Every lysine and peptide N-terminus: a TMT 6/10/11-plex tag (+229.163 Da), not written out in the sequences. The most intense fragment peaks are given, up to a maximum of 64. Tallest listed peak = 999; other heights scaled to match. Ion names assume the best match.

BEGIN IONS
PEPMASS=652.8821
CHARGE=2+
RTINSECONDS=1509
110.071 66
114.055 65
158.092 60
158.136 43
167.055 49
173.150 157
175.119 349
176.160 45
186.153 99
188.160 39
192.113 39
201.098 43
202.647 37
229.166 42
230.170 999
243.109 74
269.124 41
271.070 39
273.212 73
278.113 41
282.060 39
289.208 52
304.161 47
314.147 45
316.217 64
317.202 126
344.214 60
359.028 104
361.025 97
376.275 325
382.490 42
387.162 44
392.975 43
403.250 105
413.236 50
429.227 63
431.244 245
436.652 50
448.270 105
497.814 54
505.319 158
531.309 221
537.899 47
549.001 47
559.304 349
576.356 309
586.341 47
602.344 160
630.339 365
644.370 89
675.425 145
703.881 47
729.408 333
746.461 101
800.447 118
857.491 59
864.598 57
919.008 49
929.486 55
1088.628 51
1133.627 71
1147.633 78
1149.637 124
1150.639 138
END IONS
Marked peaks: 230.170 -> intact tag; 243.109 -> int(NQ); 289.208 -> a1; 314.147 -> int(NQA); 317.202 -> b1; 376.275 -> y1; 403.250 -> a2; 413.236 -> b2-H2O; 431.244 -> b2; 505.319 -> y2; 531.309 -> a3; 559.304 -> b3; 576.356 -> y3; 602.344 -> a4; 630.339 -> b4; 644.370 -> precursor-NH3++; 675.425 -> y4; 729.408 -> b5; 746.461 -> y5; 800.447 -> b6; 857.491 -> y6-NH3; 929.486 -> b7
Top hit: SNQAVAEK
Certainty: high
Elemental formula: C50[13C]8H99N13[15N]2O18
Intensity explained: 61%
Bonds covered: 7 of 7
Neutral mass: 1303.750 Da

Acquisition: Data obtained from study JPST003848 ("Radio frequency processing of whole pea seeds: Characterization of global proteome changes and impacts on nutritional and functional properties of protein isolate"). Sample from Lathyrus oleraceus subsp. oleraceus. Sample conditions: material: seed protein isolate. Enzymatic digestion was performed using trypsin. The spectra come from Q Exactive, and fragmentation was by HCD.